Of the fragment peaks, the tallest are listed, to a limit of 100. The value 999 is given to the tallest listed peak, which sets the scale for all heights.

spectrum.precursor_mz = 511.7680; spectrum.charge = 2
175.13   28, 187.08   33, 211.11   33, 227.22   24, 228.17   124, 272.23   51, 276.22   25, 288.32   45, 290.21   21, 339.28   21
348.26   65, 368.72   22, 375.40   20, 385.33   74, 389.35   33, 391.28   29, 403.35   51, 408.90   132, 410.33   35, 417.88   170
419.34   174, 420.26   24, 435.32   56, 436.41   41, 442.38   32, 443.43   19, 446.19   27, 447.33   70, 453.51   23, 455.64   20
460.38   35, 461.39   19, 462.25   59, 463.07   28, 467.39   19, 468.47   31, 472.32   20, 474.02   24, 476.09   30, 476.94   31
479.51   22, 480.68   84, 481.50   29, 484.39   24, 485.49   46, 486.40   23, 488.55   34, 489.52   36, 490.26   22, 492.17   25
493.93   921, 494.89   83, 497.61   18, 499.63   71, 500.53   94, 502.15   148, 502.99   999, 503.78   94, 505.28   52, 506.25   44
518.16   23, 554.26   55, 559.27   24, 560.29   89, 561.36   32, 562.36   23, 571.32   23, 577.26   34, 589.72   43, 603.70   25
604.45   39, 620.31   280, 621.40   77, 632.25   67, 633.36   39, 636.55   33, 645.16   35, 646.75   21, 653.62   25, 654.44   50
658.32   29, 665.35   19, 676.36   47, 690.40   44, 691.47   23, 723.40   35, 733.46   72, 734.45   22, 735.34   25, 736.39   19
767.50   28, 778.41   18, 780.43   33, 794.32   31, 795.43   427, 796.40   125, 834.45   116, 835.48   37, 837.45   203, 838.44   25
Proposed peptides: {"STTINAM[Oxidation]LR": "near certain"}
Modifications: oxidation on M7; Monoisotopic mass: 1021.5226 Da; Precursor mass error: -1.2 ppm; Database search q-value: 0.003; Observed mass: 1021.521 Da
Fragment ions: 175.13 is y1; 288.32 is y2; 290.21 is b3; 403.35 is b4; 408.90 is y7-H2O(2+); 417.88 is y7(2+); 435.32 is y3; 502.99 is parent-H2O(2+); 560.29 is a6; 620.31 is y5; 621.40 is y5 M+1; 733.46 is y6; 734.45 is y6 M+1; 735.34 is b7; 834.45 is y7; 835.48 is y7 M+1

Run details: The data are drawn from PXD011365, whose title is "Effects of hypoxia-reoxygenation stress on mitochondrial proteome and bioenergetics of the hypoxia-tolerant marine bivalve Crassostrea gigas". organism=Magallana gigas. Sample conditions: material: gill mitochondria; extract: phosphoprotein-enriched mitochondrial proteins. Cleavage enzyme: trypsin. Expect fragment mass errors of up to 0.5 m/z.